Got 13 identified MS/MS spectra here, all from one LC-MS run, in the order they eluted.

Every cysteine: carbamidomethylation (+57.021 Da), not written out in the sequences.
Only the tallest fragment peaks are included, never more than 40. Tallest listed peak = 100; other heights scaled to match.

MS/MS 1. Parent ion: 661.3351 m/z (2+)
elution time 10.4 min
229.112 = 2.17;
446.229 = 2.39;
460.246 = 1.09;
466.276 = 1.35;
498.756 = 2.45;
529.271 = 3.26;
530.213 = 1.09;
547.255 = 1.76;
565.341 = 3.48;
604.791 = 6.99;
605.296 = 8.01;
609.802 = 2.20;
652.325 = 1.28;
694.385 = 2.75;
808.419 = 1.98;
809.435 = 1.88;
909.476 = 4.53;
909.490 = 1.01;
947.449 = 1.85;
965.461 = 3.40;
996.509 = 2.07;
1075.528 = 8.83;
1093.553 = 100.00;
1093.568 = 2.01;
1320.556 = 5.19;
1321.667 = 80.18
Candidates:
1) LDPSTNEVYRK | probable, 90%
Modified residues: none
Error: -8.9 ppm
Intensity explained: 51%
Fragment ions:
ion	m/z
y(7)-H2O++	446.229
y(3)	466.276
y(8)++	498.756
y(4)	565.341
y(10)++	604.791
y(10)++ isotope	605.296
p-H2O++	652.325
y(5)	694.385
y(6)	808.419
y(7)	909.476
y(8)	996.509
y(9)-H2O	1075.528
y(9)	1093.568
p	1321.667

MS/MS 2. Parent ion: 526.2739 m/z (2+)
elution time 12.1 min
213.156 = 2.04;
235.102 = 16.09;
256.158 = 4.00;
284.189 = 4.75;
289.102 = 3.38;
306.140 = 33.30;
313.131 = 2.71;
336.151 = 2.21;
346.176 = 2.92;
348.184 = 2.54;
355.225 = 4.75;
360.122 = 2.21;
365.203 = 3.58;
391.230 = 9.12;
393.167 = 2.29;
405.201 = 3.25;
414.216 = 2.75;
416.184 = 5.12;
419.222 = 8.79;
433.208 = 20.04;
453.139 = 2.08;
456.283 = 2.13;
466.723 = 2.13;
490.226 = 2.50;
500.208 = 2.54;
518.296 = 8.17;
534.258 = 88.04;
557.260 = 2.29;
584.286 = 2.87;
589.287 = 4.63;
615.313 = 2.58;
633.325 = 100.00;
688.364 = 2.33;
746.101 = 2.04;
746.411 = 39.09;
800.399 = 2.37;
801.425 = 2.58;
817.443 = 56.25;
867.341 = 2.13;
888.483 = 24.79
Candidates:
1) YAALVTSGNR | confident, 99%
Modified residues: none
Error: -11.9 ppm
Intensity explained: 87%
Fragment ions:
ion	m/z
internal-LV	213.156
b(2)	235.102
b(3)	306.140
y(3)	346.176
y(7)-NH3++	365.203
a(4)	391.230
y(4)-NH3	416.184
b(4)	419.222
y(4)	433.208
b(5)	518.296
y(5)	534.258
y(6)-H2O	615.313
y(6)	633.325
b(7)-H2O	688.364
y(7)	746.411
y(8)	817.443
y(9)	888.483

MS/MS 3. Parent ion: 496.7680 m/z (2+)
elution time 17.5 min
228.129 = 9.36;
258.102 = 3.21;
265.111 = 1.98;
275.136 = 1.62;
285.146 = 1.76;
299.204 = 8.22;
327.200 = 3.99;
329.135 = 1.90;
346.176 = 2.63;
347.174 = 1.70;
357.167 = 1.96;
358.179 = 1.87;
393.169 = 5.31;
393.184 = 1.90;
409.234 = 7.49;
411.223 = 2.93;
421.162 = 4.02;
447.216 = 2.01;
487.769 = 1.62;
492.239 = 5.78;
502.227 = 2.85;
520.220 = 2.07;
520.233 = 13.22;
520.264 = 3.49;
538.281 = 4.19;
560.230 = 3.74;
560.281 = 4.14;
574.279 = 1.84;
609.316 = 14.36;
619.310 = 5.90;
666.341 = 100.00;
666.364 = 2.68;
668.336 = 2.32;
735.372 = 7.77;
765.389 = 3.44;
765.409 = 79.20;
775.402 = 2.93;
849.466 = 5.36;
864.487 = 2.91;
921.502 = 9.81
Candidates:
1) AGVVGAEYVK | confident, 99%
Modified residues: none
Error: -12.5 ppm
Intensity explained: 71%
Fragment ions:
ion	m/z
b(3)	228.129
a(4)	299.204
b(4)	327.200
y(3)	409.234
p-H2O++	487.769
y(4)-H2O	520.264
y(4)	538.281
y(5)	609.316
y(6)	666.341
y(7)	765.409
y(8)	864.487
y(9)	921.502

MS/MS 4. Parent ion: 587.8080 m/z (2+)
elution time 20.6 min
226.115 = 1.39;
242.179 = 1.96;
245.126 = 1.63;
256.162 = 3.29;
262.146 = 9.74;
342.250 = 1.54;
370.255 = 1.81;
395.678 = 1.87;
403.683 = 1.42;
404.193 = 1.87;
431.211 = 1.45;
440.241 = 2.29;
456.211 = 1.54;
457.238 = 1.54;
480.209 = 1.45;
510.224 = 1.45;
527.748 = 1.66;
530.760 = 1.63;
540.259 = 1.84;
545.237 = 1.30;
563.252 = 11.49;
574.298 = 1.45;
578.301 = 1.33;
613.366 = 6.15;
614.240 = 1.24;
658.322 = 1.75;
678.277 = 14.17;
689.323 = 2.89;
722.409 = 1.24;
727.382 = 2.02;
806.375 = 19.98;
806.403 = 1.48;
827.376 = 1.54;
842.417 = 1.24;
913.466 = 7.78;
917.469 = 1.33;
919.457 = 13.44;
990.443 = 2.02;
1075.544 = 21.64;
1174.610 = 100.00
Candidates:
1) VGVIKDWDSR | confident, 99%
Modified residues: none
Error: -10.9 ppm
Intensity explained: 81%
Fragment ions:
ion	m/z
y(2)-NH3	245.126
b(3)	256.162
y(2)	262.146
y(6)++	403.683
b(8)++	457.238
y(4)-H2O	545.237
y(4)	563.252
y(5)	678.277
y(6)	806.375
b(8)	913.466
y(7)	919.457
y(9)	1075.544
p	1174.610

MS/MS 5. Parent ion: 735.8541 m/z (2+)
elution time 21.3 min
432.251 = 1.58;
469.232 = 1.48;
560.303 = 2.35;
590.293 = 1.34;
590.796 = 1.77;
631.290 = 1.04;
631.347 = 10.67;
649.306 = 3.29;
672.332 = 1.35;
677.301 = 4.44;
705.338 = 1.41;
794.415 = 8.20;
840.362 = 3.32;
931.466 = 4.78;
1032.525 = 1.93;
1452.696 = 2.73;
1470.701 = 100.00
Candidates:
1) AGYFTHYAGAGTVR | probable, 90%
Modified residues: none
Error: -7.8 ppm
Intensity explained: 95%
Fragment ions:
ion	m/z
y(4)	432.251
y(6)	560.303
y(11)++	590.293
y(11)++ isotope	590.796
y(7)	631.347
a(6)	649.306
b(6)	677.301
y(8)	794.415
b(7)	840.362
y(9)	931.466
y(10)	1032.525
p	1470.701

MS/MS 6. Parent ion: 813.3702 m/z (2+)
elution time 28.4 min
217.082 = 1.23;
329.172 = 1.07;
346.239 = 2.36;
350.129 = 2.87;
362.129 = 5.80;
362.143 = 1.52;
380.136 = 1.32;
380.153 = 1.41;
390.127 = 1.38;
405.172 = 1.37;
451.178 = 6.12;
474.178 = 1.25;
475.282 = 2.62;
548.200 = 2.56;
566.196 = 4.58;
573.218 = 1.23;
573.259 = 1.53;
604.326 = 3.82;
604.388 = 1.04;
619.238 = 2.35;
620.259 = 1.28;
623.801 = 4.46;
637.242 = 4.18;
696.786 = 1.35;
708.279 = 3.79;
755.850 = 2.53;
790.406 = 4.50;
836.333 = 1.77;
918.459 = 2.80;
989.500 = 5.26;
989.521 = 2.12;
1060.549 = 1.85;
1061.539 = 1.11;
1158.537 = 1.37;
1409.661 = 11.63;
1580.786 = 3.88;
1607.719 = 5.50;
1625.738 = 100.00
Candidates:
1) DTYADAAQWEEKAK | confident, 99%
Modified residues: none
Error: -6.8 ppm
Intensity explained: 86%
Fragment ions:
ion	m/z
b(2)	217.082
y(3)	346.239
b(3)-H2O	362.129
b(3)	380.136
b(4)	451.178
y(4)	475.282
b(5)-H2O	548.200
b(5)	566.196
internal-WEEK	573.259
y(5)	604.326
b(6)-H2O	619.238
y(11)++	623.801
b(6)	637.242
b(7)	708.279
y(13)++	755.850
y(6)	790.406
b(8)	836.333
y(7)	918.459
y(8)	989.500
y(9)	1060.549
y(10)-NH3	1158.537
y(12)	1409.661
p	1625.738

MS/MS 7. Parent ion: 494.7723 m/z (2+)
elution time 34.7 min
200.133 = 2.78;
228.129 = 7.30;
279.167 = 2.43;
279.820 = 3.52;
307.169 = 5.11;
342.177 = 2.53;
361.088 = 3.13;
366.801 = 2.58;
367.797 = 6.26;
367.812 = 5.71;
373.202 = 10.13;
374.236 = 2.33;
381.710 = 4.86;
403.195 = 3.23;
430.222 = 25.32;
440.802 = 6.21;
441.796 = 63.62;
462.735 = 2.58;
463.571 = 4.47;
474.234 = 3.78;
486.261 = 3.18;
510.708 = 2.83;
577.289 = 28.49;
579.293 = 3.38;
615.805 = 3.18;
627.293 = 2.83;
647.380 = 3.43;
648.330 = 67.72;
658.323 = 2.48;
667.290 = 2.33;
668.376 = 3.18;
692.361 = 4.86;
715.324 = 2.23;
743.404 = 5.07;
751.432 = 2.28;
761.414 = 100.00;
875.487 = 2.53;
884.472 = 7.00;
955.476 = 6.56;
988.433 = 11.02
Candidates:
1) NIIAFGPEK | confident, 99%
Modified residues: none
Error: -9.0 ppm
Intensity explained: 58%
Fragment ions:
ion	m/z
a(2)	200.133
b(2)	228.129
y(3)	373.202
y(4)	430.222
p-NH3++	486.261
y(5)	577.289
y(6)	648.330
y(7)-H2O	743.404
y(7)	761.414

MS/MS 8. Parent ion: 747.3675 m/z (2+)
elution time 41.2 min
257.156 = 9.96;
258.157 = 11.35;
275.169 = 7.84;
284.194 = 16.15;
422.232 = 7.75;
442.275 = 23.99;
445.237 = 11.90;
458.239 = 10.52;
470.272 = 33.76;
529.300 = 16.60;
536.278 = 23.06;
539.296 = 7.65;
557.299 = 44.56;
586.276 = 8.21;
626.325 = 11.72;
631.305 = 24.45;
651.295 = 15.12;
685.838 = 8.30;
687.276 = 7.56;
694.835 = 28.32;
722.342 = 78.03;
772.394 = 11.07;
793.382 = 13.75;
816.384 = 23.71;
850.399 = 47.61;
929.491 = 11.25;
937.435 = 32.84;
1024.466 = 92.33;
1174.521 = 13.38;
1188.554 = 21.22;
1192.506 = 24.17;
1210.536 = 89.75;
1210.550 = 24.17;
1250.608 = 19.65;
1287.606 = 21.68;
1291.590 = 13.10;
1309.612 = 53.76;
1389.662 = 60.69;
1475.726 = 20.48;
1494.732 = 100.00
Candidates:
1) LAVWSSGAADNFQK | confident, 99%
Modified residues: none
Error: -7.1 ppm
Intensity explained: 51%
Fragment ions:
ion	m/z
y(2)	275.169
b(3)	284.194
y(3)	422.232
a(4)	442.275
b(4)	470.272
y(4)	536.278
b(5)-H2O	539.296
b(5)	557.299
b(6)-H2O	626.325
y(5)	651.295
y(6)	722.342
b(8)	772.394
y(7)	793.382
y(8)	850.399
y(9)	937.435
y(10)	1024.466
y(11)	1210.550
y(12)-H2O	1291.590
y(12)	1309.612

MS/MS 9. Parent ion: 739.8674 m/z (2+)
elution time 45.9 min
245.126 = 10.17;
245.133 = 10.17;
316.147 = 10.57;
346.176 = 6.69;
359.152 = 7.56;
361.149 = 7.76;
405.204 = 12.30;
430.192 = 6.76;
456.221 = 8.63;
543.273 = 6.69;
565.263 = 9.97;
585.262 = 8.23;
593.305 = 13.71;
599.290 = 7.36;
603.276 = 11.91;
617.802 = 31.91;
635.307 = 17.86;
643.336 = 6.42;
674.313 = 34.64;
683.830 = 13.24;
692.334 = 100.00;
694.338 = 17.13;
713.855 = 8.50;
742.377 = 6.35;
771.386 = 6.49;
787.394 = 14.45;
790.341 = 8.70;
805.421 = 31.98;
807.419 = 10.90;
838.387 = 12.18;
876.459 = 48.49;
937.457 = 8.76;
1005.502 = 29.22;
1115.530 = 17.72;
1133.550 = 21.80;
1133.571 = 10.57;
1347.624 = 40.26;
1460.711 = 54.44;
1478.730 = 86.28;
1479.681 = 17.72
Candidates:
1) IMTQEALGMVETR | confident, 99%
Modified residues: none
Error: -4.5 ppm
Intensity explained: 68%
Fragment ions:
ion	m/z
b(2)	245.133
b(3)	346.176
internal-TQE	359.152
internal-MTQ	361.149
y(3)	405.204
internal-TQEA	430.192
b(4)-H2O	456.221
b(5)-H2O	585.262
b(5)	603.276
y(11)++	617.802
y(5)	635.307
b(6)	674.313
y(6)	692.334
b(7)	787.394
y(7)	805.421
y(8)	876.459
y(9)	1005.502
y(10)-H2O	1115.530
y(10)	1133.571
y(12)-H2O	1347.624
p	1478.730

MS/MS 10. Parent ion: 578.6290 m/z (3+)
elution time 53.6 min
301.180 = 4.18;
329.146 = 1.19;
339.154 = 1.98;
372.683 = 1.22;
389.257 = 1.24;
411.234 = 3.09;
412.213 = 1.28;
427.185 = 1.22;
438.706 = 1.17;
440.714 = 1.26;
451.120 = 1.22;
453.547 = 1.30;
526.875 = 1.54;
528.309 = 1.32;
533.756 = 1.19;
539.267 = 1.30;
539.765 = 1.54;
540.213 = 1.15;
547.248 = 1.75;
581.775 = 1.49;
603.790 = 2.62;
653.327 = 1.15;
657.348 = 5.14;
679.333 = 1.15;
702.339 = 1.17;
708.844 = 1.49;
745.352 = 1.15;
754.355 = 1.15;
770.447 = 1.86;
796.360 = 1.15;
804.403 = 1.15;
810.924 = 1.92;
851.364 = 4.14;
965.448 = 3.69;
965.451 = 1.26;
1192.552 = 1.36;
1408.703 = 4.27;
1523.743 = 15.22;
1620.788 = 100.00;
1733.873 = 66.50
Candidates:
1) LPDFRDYGIEVQPGK | confident, 99%
Modified residues: none
Error: -7.6 ppm
Intensity explained: 85%
Fragment ions:
ion	m/z
y(3)	301.180
b(6)++	372.683
y(4)-H2O	411.234
y(4)-NH3	412.213
y(5)	528.309
b(9)++	539.267
b(9)++ isotope	539.765
b(10)++	603.790
b(11)++	653.327
y(6)	657.348
b(12)-NH3++	708.844
y(7)	770.447
y(12)	1408.703
y(13)	1523.743
y(14)	1620.788
p	1733.873

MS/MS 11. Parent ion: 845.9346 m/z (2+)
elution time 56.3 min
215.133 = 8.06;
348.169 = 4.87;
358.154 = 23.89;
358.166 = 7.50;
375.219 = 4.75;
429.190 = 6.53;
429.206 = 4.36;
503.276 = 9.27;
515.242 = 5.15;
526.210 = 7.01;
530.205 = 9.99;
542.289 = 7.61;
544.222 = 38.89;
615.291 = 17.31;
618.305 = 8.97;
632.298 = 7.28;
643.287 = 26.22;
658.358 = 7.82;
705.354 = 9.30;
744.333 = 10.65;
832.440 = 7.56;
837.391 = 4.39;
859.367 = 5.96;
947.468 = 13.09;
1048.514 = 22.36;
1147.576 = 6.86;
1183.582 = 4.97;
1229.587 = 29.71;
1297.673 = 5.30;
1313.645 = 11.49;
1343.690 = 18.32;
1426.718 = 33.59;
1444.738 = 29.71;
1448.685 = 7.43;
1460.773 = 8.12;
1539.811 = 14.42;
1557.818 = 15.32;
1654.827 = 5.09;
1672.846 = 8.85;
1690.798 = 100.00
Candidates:
1) IEGAFNGLKGENITLD | probable, 90%
Modified residues: none
Error: -1.6 ppm
Intensity explained: 23%
Fragment ions:
ion	m/z
internal-KGEN	429.206
b(6)	632.298
y(7)-NH3	744.333
b(13)	1343.690
b(14)-H2O	1426.718
b(14)	1444.738
b(15)-H2O	1539.811
b(15)	1557.818

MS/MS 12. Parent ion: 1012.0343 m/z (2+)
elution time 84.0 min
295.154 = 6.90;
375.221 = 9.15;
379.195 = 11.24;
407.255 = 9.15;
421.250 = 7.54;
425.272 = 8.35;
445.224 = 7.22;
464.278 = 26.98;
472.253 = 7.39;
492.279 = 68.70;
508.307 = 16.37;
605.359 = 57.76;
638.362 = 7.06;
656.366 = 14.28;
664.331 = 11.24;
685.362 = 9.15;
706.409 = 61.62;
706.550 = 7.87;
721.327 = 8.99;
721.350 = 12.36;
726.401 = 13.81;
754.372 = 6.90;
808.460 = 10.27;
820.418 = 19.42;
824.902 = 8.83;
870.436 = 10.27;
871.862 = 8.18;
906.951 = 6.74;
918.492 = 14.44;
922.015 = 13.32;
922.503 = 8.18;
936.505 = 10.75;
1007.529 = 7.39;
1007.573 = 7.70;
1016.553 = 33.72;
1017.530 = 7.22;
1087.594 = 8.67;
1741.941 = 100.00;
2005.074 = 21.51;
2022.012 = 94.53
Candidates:
1) (-17.03)-QAVPLLTTEAPVVGTGMEVK | confident, 99%
Modified residues: cyclisation to pyroglutamate on the N-terminus
Error: -8.2 ppm
Intensity explained: 57%
Fragment ions:
ion	m/z
y(3)	375.221
b(4)	379.195
internal-PLLT	425.272
internal-LTTE	445.224
b(5)	492.279
b(6)	605.359
y(6)	664.331
b(7)	706.409
y(7)	721.350
y(8)	820.418
b(9)-H2O	918.492
b(9)	936.505
b(10)	1007.529
y(10)	1016.553
y(11)	1087.594
y(17)	1741.941

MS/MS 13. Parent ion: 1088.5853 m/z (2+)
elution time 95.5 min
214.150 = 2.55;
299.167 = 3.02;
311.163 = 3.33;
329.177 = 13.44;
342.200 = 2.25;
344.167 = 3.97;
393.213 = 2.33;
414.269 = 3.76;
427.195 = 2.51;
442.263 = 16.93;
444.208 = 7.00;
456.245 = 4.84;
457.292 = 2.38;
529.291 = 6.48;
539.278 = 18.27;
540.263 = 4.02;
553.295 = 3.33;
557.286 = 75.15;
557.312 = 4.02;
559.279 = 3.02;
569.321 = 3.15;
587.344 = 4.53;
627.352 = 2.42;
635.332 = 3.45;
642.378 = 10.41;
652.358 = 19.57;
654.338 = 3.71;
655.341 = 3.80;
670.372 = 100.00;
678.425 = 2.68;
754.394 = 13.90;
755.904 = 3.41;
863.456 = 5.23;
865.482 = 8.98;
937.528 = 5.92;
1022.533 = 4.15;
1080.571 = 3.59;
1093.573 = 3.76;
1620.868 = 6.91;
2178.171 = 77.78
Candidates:
1) ITNIDIPVAFASAFEGEIIR | probable, 90%
Modified residues: none
Error: -0.7 ppm
Intensity explained: 63%
Fragment ions:
ion	m/z
b(3)	329.177
internal-IDI	342.200
a(4)	414.269
b(4)	442.263
internal-TNID	444.208
internal-NIDI	456.245
a(5)	529.291
b(5)-H2O	539.278
b(5)-NH3	540.263
b(5)	557.286
y(5)	587.344
a(6)	642.378
b(6)-H2O	652.358
b(6)	670.372
y(7)	863.456
b(9)	937.528

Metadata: Enzymatic digestion was performed using trypsin.